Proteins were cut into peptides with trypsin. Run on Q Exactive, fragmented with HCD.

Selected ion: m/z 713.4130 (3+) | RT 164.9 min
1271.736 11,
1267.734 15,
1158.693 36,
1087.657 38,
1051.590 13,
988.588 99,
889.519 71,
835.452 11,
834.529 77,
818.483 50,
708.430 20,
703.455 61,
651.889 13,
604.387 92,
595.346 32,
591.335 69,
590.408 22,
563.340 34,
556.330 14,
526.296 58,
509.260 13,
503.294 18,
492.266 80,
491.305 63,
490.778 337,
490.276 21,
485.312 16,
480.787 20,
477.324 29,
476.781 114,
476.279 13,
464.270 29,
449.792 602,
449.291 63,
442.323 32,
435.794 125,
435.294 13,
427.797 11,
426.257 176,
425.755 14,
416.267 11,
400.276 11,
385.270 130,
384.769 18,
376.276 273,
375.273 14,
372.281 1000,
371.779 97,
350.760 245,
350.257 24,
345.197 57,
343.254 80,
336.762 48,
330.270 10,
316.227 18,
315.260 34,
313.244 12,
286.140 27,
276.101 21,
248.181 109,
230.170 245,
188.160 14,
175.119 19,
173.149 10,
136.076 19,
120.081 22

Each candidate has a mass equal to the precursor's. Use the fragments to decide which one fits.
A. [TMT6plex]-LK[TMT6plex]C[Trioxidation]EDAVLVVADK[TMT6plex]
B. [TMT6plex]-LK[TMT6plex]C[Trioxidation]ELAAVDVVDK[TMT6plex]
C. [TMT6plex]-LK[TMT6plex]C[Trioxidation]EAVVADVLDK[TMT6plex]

Result: C, [TMT6plex]-LK[TMT6plex]C[Trioxidation]EAVVADVLDK[TMT6plex].

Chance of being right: 90%
Peak labels: cleaved tag 230.170, internal-VAD 286.140, a_1 315.260, b_1 343.254, b_2^2 350.760, y_1 376.276, b_3^2 426.257, b_4^2 490.778, y_2 491.305, b_5^2 526.296, y_3 604.387, y_4 703.455, y_5 818.483, y_6 889.519, y_7 988.588, b_5 1051.590, y_8 1087.657, y_9 1158.693